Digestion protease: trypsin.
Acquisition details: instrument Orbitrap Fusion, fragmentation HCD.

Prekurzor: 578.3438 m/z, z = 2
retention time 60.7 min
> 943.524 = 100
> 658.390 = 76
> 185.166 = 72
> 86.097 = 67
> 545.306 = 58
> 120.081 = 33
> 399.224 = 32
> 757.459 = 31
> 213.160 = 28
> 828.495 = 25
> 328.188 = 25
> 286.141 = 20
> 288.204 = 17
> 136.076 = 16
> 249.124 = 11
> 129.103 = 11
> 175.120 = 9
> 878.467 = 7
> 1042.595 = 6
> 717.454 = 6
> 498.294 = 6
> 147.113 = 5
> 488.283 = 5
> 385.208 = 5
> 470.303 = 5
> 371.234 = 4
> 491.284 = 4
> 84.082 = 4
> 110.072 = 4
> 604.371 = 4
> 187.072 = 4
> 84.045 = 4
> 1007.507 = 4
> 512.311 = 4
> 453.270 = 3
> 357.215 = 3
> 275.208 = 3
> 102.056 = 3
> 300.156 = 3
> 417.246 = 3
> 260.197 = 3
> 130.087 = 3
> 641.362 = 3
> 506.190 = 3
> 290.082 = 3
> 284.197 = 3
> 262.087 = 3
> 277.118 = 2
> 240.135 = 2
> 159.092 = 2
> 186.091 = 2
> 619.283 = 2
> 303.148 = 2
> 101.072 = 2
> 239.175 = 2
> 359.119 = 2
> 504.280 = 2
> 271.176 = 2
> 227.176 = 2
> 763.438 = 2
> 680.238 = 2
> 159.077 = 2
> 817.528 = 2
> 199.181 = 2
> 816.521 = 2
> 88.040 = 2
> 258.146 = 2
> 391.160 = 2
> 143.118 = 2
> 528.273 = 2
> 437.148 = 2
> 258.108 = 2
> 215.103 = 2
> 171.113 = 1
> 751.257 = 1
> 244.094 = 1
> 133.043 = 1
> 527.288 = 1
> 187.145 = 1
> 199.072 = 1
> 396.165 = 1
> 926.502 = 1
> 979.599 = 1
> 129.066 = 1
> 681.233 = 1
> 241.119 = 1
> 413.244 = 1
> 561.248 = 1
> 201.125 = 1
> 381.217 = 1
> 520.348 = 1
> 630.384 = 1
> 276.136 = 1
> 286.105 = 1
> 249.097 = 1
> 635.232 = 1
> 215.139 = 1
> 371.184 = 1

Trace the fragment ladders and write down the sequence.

With m/z 578.3438 and charge 2+, the precursor has a neutral mass of 1154.673 Da.

y series | from C-terminus | start H2O + H+ (19.018):
y1 175.120: +156.102 = R
y2 288.204: +113.084 = L/I
y3 417.246: +129.042 = E
y4 488.283: +71.037 = A
y5 545.306: +57.023 = G
y6 658.390: +113.084 = L/I
y7 757.459: +99.069 = V
y8 828.495: +71.036 = A
y9 943.524: +115.029 = D
y10 1042.595: +99.071 = V
How far from the last y ion to MH+? 113.09 = L/I

b series, N-terminal end first, starting from the mass of a proton (1.007):
b2 213.160: +212.153 = a gap that fits L/I + V (order open)
b3 328.188: +115.028 = D
b4 399.224: +71.036 = A
b5 498.294: +99.070 = V

Record: peptide LVDAVLGAEIR, matched; mass 1154.666 Da, calculated. The mass differences alone cannot distinguish L from I.

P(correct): 99%
Peak identities: 943.524 [y9], 658.390 [y6], 185.166 [a2], 86.097 [immonium L/I], 545.306 [y5], 399.224 [b4], 757.459 [y7], 213.160 [b2], 828.495 [y8], 328.188 [b3], 286.141 [int VDA], 288.204 [y2], 175.120 [y1], 1042.595 [y10], 498.294 [b5], 488.283 [y4], 385.208 [int VDAV], 470.303 [a5], 187.072 [int DA], 84.045 [immonium E-H2O], 102.056 [immonium E], 417.246 [y3], 641.362 [y6-NH3], 284.197 [int AVL], 101.072 [int GA-CO], 271.176 [y2-NH3], 159.077 [int DA-CO], 88.040 [immonium D], 143.118 [int AV-CO], 258.108 [int GAE], 215.103 [int VD], 171.113 [int AV], 926.502 [y9-NH3], 129.066 [int GA], 381.217 [b4-H2O]
Further peaks fit a co-eluting peptide: C(cam)EFQDAYVLLSEKK, 3+, precursor 577.29. Ions: 147.113 [y1], 275.208 [y2], 290.082 [b2], 437.148 [b3], 491.284 [y4], 604.371 [y5], 680.238 [b5], 717.454 [y6], 816.521 [y7]